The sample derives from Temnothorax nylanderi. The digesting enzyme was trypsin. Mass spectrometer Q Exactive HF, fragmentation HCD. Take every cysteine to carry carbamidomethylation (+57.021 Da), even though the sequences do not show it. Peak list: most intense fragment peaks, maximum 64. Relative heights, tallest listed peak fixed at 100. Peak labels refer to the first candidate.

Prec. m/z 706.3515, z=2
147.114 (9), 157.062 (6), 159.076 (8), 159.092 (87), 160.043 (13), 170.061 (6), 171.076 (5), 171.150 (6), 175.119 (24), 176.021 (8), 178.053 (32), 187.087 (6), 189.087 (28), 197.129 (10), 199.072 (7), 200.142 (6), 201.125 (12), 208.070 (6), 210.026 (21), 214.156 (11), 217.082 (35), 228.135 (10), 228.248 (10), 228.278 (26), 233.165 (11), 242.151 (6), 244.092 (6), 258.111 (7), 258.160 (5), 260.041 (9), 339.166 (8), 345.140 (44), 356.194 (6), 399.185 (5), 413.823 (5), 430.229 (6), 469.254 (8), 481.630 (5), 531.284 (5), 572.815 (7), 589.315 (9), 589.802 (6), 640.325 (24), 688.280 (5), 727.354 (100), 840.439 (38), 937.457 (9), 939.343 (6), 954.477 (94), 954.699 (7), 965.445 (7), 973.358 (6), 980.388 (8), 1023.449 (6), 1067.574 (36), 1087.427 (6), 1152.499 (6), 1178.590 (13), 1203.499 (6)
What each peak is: 175.119 [y1], 469.254 [y3], 640.325 [y5], 727.354 [y6], 840.439 [y7], 954.477 [y8], 1067.574 [y9], 217.082 [b2], 345.140 [b3], 937.457 [y8-NH3], 1178.590 [y10-NH3], 589.315 [y10-H2O 2+], 589.802 [y10-NH3 2+], 199.072 [b2-H2O], 189.087 [a2], 201.125 [int. IS], 214.156 [int. QL-CO], 228.135 [int. LN], 242.151 [int. QL], 258.111 [int. EQ], 356.194 [int. QLN]
Peptide matches:
- SEQLNISGNFFR (very strong)
Modifications: none
Formula: C62H94N18O20
Share of listed intensity explained: 57%
Neutral mass: 1410.688 Da